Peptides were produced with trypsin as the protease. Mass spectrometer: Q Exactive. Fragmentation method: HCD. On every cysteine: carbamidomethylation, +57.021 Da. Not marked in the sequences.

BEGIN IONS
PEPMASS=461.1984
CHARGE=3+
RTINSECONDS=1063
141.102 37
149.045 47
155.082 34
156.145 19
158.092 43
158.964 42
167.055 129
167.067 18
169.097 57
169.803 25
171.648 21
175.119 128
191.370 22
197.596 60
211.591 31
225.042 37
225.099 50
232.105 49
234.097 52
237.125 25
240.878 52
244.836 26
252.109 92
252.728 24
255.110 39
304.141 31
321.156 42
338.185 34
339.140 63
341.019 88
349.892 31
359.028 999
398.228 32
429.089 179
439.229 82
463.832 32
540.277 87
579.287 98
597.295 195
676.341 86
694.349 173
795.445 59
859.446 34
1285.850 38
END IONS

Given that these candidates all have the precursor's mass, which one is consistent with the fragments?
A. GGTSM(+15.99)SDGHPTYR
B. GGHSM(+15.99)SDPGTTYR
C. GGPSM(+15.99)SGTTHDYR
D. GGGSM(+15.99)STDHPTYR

Candidate B: GGHSM(+15.99)SDPGTTYR.

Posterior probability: 0.99
Fragment matches: 158.09 y1-NH3+, 175.12 y1+, 234.10 b3-H2O+, 252.11 b3+, 321.16 y2-NH3+, 338.19 y2+, 339.14 b4+, 439.23 y3+, 540.28 y4+, 579.29 y5-H2O+, 597.30 y5+, 676.34 y6-H2O+, 694.35 y6+